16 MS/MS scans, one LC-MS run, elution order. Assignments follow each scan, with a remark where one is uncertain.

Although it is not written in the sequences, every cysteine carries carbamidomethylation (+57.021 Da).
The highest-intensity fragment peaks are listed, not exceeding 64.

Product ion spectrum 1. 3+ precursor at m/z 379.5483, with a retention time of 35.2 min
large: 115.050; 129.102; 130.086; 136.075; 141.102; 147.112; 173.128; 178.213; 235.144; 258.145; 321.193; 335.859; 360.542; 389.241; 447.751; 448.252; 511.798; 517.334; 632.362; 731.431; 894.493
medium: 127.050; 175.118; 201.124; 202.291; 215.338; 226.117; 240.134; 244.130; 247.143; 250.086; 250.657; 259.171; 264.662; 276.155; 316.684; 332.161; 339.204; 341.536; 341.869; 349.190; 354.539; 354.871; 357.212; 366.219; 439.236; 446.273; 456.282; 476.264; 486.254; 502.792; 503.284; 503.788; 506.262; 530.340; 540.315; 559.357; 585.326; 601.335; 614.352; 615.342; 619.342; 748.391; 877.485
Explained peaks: 147.112 = y1, 276.155 = y2, 389.241 = y3, 517.334 = y4, 259.171 = y4 2+, 632.362 = y5, 316.684 = y5 2+, 731.431 = y6, 366.219 = y6 2+, 894.493 = y7, 447.751 = y7 2+, 129.102 = y1-H2O, 130.086 = y1-NH3, 258.145 = y2-H2O, 250.657 = y4-NH3 2+, 614.352 = y5-H2O, 357.212 = y6-H2O 2+, 439.236 = y7-NH3 2+, 456.282 = internal-VDKL, 486.254 = internal-DKLE, 506.262 = internal-YVDK, 136.075 = immonium Y, 448.252 = y7 2+ 13C
Peptide call: K(gg)YVDKLEK 0.99
Modifications: a diglycine remnant of ubiquitin on K1; Elemental formula: C51H85N13O16; Neutral mass: 1135.623 Da

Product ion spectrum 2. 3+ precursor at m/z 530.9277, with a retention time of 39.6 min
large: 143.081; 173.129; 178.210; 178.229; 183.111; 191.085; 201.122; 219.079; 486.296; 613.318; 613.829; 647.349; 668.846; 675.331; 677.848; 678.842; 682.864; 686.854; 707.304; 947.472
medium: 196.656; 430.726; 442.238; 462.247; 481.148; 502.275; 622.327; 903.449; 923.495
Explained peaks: 486.296 = y4, 622.327 = y9 2+, 686.854 = y10 2+, 219.079 = b2, 613.318 = y9-H2O 2+, 613.829 = y9-NH3 2+, 677.848 = y10-H2O 2+, 191.085 = a2
Peptide call: SMEEEKEK(gg)PKLE 0.50; SMEEEK(gg)EKPKLE 0.30; something unlisted 0.20
The peaks do not settle the modification site.
Neutral mass: 1589.761 Da

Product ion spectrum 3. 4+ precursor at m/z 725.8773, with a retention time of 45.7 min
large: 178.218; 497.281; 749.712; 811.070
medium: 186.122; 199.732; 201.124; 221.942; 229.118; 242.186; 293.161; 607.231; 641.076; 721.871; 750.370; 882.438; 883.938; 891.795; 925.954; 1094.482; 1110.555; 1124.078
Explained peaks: 497.281 = y4, 882.438 = y16 2+, 925.954 = y17 2+, 1110.555 = y21 2+, 229.118 = b2, 201.124 = a2
Peptide call: DILK(gg)PSPGKSPGTRPEDEAEGKPPQR 0.45; DILKPSPGK(gg)SPGTRPEDEAEGKPPQR 0.15; something unlisted 0.40
The peaks do not settle the modification site.
Neutral mass: 2899.480 Da

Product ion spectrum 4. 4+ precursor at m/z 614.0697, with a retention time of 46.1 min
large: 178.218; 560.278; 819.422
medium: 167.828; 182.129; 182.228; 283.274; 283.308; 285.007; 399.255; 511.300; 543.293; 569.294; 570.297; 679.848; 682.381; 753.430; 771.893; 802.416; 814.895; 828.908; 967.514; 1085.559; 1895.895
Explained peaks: 511.300 = y4, 753.430 = y6, 967.514 = y8, 814.895 = y14 2+, 679.848 = b11 2+
Peptide call: K(gg)VNQKIGSCTQQDVELHVQK 0.50; KVNQK(gg)IGSCTQQDVELHVQK 0.40
The peaks do not settle the modification site.
Neutral mass: 2452.250 Da

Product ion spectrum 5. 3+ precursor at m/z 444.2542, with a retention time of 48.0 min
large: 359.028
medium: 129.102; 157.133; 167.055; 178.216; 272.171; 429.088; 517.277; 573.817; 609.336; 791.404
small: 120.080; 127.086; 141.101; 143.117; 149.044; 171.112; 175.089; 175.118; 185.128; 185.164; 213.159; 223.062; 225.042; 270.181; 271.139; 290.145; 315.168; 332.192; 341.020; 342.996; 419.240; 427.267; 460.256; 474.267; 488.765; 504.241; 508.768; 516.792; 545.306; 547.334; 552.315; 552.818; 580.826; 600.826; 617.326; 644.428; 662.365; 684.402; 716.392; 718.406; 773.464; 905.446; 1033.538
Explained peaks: 175.118 = y1, 272.171 = y2, 419.240 = y3, 547.334 = y4, 662.365 = y5, 791.404 = y6, 1033.538 = y7, 517.277 = y7 2+, 573.817 = y8 2+, 609.336 = y9 2+, 185.128 = b2, 508.768 = y7-NH3 2+, 600.826 = y9-NH3 2+, 157.133 = a2, 427.267 = internal-ALK(gg), 120.080 = immonium F
Peptide call: LALK(gg)EDKFPR 0.99
Modifications: a diglycine remnant of ubiquitin on K4; Elemental formula: C60H99N17O17; Neutral mass: 1329.741 Da

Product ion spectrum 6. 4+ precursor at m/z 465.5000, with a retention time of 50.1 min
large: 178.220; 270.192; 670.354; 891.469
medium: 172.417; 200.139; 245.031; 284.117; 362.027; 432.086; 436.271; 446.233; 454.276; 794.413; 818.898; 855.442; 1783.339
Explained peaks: 794.413 = y7, 891.469 = y8, 446.233 = y8 2+, 270.192 = b2, 454.276 = b4, 670.354 = b6, 855.442 = b8, 436.271 = b4-H2O
Peptide call: RIPSTDANLPSGGK(gg)GFK 0.90
Modifications: a diglycine remnant of ubiquitin on K14; Elemental formula: C80H131N25O26; Neutral mass: 1857.971 Da

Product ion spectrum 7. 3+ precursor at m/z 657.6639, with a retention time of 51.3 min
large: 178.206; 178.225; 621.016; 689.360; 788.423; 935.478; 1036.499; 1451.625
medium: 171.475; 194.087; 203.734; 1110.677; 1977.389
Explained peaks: 689.360 = y5, 788.423 = y6, 935.478 = y7, 1036.499 = b9
Peptide call: CLHPLANETFVAK(gg)DNK 0.55; something unlisted 0.45
Neutral mass: 1969.970 Da

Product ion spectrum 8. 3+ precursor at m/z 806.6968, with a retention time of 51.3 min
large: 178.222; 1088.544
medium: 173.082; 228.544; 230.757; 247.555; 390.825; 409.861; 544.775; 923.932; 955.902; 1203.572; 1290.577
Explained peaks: 1088.544 = y8, 544.775 = y8 2+, 1203.572 = y9, 923.932 = y16 2+
Peptide call: EENQAGPEATTSDPQDLDMK(gg)K 0.50; EENQAGPEATTSDPQDLDMKK(gg) 0.10; something unlisted 0.40
The peaks do not settle the modification site.
Neutral mass: 2417.069 Da

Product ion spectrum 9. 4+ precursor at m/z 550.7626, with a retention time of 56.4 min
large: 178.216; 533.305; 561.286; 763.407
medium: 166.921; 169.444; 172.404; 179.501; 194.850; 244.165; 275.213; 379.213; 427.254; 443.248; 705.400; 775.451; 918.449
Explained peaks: 244.165 = y2, 561.286 = y5, 918.449 = y8
Peptide call: GGSGSHNWGTVK(gg)DELTESPK 0.60; something unlisted 0.40
Neutral mass: 2199.021 Da

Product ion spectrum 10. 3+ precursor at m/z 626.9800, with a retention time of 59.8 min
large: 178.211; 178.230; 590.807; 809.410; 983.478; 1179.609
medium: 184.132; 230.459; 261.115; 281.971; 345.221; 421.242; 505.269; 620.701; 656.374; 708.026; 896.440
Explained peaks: 809.410 = y6, 1179.609 = y10, 896.440 = b8, 983.478 = b9, 421.242 = b4-H2O
Peptide call: EPVICTPVSSGFEK(gg)SK 0.85; something unlisted 0.15
Modifications: a diglycine remnant of ubiquitin on K14; Elemental formula: C81H131N21O28S; Neutral mass: 1877.918 Da

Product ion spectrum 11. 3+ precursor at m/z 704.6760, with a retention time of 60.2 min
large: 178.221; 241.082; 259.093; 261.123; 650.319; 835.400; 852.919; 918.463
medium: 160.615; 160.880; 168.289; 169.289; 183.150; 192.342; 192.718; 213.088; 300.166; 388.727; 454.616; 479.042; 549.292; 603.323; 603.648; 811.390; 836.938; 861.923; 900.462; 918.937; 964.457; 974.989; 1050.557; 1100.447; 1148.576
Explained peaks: 1148.576 = y9, 974.989 = y16 2+, 261.123 = b2, 650.319 = b5, 835.400 = b7, 964.457 = b8, 811.390 = b13 2+, 861.923 = b14 2+, 918.463 = b15 2+, 259.093 = y2-H2O, 852.919 = b14-H2O 2+
Peptide call: YPLFEGQETGKK(gg)ETIEE 0.65; YPLFEGQETGK(gg)KETIEE 0.35
The peaks do not settle the modification site.
Neutral mass: 2111.006 Da

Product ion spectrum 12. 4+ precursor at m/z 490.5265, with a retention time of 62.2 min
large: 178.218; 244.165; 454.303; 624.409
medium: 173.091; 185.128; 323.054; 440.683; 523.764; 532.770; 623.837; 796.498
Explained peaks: 244.165 = y2, 454.303 = y4, 624.409 = y6, 796.498 = y8, 185.128 = b2, 532.770 = b10 2+, 523.764 = b10-H2O 2+, 173.091 = internal-TA
Peptide call: ALK(gg)MHGGGPTVTAGLPLPK 0.90
Modifications: a diglycine remnant of ubiquitin on K3; Elemental formula: C87H147N25O24S; Neutral mass: 1958.077 Da

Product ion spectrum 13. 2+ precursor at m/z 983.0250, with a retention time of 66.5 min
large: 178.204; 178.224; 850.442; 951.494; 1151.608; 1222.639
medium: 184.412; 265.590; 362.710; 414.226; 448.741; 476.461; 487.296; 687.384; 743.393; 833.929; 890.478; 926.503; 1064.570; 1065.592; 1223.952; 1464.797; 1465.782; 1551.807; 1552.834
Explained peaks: 487.296 = y4, 687.384 = y6, 850.442 = y7, 951.494 = y8, 1064.570 = y9, 1151.608 = y10, 1222.639 = y11, 1464.797 = y12, 1551.807 = y13, 743.393 = b6
Peptide call: SVINSK(gg)ASLTYAEAQLR 0.99
Modifications: a diglycine remnant of ubiquitin on K6; Elemental formula: C84H141N25O29; Neutral mass: 1964.035 Da

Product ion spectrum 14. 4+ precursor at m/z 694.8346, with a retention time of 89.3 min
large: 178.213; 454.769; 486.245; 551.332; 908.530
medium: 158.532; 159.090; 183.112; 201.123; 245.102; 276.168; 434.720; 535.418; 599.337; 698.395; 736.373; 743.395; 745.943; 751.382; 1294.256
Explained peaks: 486.245 = y4, 698.395 = y6, 908.530 = y8, 454.769 = y8 2+, 201.123 = a2, 159.090 = immonium W
Peptide call: EVNSTDWDSK(gg)MGFWAPLVLSHSR 0.60; something unlisted 0.40
Neutral mass: 2775.309 Da

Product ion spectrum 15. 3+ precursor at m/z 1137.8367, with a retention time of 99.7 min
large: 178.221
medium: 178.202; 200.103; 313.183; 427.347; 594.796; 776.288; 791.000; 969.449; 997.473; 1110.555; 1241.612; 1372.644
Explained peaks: 997.473 = y7, 1110.555 = y8, 1241.612 = y9, 1372.644 = y10, 200.103 = b2, 313.183 = b3
Peptide call: QALVNCNWSSFNDETCLMMINMFDK(gg)TK 0.60; something unlisted 0.40
Neutral mass: 3410.488 Da

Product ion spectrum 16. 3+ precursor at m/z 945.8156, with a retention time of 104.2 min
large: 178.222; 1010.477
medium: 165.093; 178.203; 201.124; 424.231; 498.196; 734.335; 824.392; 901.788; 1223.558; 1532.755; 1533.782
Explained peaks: 824.392 = y7, 1010.477 = y8, 1223.558 = y10, 1532.755 = y13
Peptide call: EGDLLFTVAK(gg)DPIVNVWYSVNGER 0.60; something unlisted 0.40
Neutral mass: 2834.425 Da

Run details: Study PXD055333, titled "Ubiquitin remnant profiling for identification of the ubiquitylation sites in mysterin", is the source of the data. The biological material was derived from Homo sapiens. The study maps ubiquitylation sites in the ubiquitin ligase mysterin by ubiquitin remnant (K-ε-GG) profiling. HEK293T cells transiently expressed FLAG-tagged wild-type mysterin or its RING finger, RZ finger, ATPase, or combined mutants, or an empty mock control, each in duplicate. The sample: strain: HEK293T; material: cells; extract: K-ε-GG ubiquitin remnant peptide enrichment. Proteins were subjected to digestion with trypsin. These are HCD spectra acquired on Orbitrap Fusion Lumos.